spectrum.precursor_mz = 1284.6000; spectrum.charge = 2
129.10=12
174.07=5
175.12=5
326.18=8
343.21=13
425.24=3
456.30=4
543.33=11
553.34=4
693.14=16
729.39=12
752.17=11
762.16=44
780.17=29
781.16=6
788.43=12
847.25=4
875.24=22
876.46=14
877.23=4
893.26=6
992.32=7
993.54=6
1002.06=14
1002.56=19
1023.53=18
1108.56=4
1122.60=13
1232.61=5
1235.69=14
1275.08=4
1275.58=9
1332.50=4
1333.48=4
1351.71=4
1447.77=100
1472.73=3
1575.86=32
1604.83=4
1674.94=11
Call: C(+57.02)EDC(+57.02)QSLVKPDIVFFGESLPAR at M+1
Assignment confidence: moderate
Other contenders: C(+57.02)EDC(+57.02)Q(+0.98)SLVKPDIVFFGESLPAR (very weak)
A deamidated peptide is hard to tell from a heavier isotope of the unmodified one.
From protein: NAD-dependent protein deacetylase sirtuin-2 (SIRT2, Q8IXJ6) | Position in protein: 221-242
Labelled peaks, taking the likeliest candidate:
129.10=12 <?>
174.07=5 <?>
175.12=5 <y1>
326.18=8 <?>
343.21=13 <y3>
425.24=3 <internal PDIV>
456.30=4 <y4>
543.33=11 <y5>
553.34=4 <?>
693.14=16 <?>
729.39=12 <y7>
752.17=11 <?>
762.16=44 <?>
780.17=29 <?>
781.16=6 <?>
788.43=12 <y14²⁺>
847.25=4 <?>
875.24=22 <?>
876.46=14 <y8>
877.23=4 <?>
893.26=6 <?>
992.32=7 <?>
993.54=6 <y18-NH3²⁺>
1002.06=14 <y18²⁺>
1002.56=19 <y18²⁺ isotope>
1023.53=18 <y9>
1108.56=4 <?>
1122.60=13 <y10>
1232.61=5 <?>
1235.69=14 <y11>
1275.08=4 <?>
1275.58=9 <?>
1332.50=4 <?>
1333.48=4 <?>
1351.71=4 <?>
1447.77=100 <y13>
1472.73=3 <?>
1575.86=32 <y14>
1604.83=4 <?>
1674.94=11 <y15>

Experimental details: The sample derives from Homo sapiens. The protease used was trypsin. Frag. method: HCD.